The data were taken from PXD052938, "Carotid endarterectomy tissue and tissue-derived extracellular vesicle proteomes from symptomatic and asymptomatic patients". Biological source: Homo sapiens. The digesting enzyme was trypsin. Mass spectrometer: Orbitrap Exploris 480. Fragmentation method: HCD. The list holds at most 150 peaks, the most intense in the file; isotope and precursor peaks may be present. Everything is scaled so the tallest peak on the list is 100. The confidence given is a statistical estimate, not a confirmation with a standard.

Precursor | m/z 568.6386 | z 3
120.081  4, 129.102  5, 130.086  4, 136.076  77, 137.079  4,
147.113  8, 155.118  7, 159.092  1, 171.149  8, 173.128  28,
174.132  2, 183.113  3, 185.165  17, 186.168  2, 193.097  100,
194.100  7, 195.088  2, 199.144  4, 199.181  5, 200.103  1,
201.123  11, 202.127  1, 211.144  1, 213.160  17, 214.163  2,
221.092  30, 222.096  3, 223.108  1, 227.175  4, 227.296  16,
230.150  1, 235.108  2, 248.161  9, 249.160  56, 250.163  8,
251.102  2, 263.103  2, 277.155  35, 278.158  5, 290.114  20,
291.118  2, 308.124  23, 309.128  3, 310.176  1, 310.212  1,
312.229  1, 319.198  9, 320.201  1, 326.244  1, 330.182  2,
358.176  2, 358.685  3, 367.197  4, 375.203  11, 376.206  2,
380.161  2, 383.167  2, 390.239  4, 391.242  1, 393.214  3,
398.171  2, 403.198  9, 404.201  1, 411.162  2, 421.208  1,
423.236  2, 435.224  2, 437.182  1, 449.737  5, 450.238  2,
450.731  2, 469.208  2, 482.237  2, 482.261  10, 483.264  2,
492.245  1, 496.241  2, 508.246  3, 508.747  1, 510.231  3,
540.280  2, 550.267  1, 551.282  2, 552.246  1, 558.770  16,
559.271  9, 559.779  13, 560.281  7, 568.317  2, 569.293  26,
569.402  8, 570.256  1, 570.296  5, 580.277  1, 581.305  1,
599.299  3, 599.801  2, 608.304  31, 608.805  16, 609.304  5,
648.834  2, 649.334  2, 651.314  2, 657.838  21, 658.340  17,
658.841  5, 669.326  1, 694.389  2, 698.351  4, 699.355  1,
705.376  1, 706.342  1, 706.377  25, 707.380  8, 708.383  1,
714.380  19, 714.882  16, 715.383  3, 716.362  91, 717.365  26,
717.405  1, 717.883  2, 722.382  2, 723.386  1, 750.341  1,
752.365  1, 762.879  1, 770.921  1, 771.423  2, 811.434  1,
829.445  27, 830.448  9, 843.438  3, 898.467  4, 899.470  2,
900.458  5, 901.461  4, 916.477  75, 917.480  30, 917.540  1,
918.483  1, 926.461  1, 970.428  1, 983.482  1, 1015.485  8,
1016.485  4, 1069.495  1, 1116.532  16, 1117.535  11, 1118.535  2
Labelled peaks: 136.08: immonium Y; 249.16: a2; 277.16: b2; 608.30: y11 2+; 706.38: y6; 657.84: y12 2+; 714.38: y13 2+; 658.34: y12 2+ 13C; 558.77: y10 2+; 714.88: y13 2+ 13C; 608.81: y11 2+ 13C; 1116.53: y10; 1117.54: y10 13C; 559.27: y10 2+ 13C; 147.11: y1; 250.16: a2 13C; 707.38: y6 13C; 1015.49: y9; 609.30: y11 2+ 13C2; 658.84: y12 2+ 13C2; 900.46: y8; 278.16: b2 13C; 129.10: y1-H2O; 390.24: b3; 367.20: y3; 137.08: immonium Y 13C; 901.46: y8 13C; 130.09: y1-NH3; 1016.49: y9 13C; 599.30: y11-H2O 2+; 715.38: y13 2+ 13C2; 508.25: y9 2+; 843.44: y7; 496.24: y4; 1118.54: y10 13C2; 411.16: TDGH internal; 450.73: y8 2+; 599.80: y11-H2O 2+ 13C; 648.83: y12-H2O 2+; 649.33: y12-H2O 2+ 13C; 310.18: y2; 705.38: y13-H2O 2+; 312.23: IVV internal; 326.24: LIV internal; 508.75: y9 2+ 13C; 391.24: b3 13C; 770.92: y14 2+; 708.38: y6 13C2
Leading candidate: YLIVVTDGHPLEGYK - very high, 99%
Formula: C80H122N18O23 | Share of listed intensity explained: 38% | Cleavages seen: 13 of 14 | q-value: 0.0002 | Source protein: Collagen alpha-1(VI) chain (COL6A1, P12109) | Taxon: Homo sapiens | Neutral mass: 1702.894 Da
Probably mixed in: GYSIFSYATK (2+), giving 221.09: b2; 248.16: y2; 308.12: b3; 319.20: y3; 421.21: b4; 482.26: y4; 569.29: y5; 716.36: y6; 829.45: y7; 916.48: y8